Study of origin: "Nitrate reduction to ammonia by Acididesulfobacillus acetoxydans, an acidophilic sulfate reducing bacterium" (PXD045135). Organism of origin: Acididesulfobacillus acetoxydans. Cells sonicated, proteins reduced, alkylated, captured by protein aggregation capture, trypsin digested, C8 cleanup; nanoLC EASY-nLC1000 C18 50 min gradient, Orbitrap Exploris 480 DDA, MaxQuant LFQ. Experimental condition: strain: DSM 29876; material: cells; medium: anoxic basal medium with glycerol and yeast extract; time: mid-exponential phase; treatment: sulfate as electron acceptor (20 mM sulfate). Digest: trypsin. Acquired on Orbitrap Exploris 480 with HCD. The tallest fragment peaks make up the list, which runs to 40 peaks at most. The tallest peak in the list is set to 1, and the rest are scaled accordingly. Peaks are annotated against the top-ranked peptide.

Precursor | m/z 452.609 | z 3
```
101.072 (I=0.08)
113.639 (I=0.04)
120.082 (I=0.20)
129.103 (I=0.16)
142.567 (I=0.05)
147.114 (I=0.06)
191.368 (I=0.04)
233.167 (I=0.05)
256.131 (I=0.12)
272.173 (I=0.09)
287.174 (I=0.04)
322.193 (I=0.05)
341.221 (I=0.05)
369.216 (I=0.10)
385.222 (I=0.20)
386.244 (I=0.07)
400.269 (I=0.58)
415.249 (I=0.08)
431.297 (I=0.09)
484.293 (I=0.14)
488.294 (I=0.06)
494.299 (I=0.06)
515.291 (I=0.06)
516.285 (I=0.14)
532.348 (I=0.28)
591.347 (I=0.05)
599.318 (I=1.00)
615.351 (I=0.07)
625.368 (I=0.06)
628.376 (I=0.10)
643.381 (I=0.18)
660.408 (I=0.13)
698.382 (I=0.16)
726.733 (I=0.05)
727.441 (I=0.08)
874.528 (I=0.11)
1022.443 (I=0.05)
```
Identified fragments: 400.269: y3; 120.082: F immonium; 129.103: y1-H2O; 516.285: internal PSALF; 256.131: internal PSA; 874.528: y7; 369.216: b4; 628.376: y5; 727.441: y6; 615.351: internal PSALFV; 147.114: y1; 515.291: y4; 494.299: y8++; 341.221: a4
Assignment: LPSALFVIDPRK
Est. probability: 99%
PTMs: none
Share of listed intensity explained: 38%
Bond coverage: 7 of 11
Protein: Small ribosomal subunit protein uS2 (rpsB, A0A8S0Y3Y4)
Location: 157-168
Taxon: Acididesulfobacillus acetoxydans
Order taken from the database: L1-A4, P10-R11
Likely interfering peptide: RIDVDVQTGKVK (3+), giving 385.222: b3; 431.297: y4; 532.348: y5; 599.318: b5; 660.408: y6; 698.382: b6